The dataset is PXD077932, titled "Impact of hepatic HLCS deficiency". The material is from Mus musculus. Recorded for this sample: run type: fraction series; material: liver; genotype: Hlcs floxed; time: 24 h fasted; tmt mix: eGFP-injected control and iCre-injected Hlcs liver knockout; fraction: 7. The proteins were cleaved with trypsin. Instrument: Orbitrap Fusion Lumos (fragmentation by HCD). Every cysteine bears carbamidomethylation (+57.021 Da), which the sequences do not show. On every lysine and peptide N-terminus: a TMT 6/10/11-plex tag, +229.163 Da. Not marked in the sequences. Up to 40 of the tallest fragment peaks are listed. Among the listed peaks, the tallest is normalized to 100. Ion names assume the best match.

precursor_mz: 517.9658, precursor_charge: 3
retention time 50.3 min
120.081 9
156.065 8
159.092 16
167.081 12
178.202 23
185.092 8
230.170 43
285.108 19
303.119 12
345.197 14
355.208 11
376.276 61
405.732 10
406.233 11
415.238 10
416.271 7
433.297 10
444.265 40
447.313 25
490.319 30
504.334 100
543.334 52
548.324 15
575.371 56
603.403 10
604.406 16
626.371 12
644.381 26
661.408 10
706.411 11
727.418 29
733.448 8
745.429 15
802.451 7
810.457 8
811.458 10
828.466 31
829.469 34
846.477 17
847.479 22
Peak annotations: 376.276 y1; 447.313 y2; 504.334 y3; 575.371 y4; 706.411 y5; 345.197 b1; 444.265 b2; 543.334 b3; 644.381 b4; 745.429 b5; 846.477 b6; 626.371 b4-H2O; 727.418 b5-H2O; 828.466 b6-H2O; 416.271 a2; 230.170 tag ion
Candidates:
1) DVVTTTMAGAK (99%)
Modified residues: only the fixed ones; Theoretical neutral mass: 1550.8744 Da; Precursor error: +0.8 ppm; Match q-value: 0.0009; Source protein: Perilipin-2 (Plin2, P43883); Residues: 117-127; Organism: Mus musculus; Observed mass: 1550.876 Da; Order taken from the database: none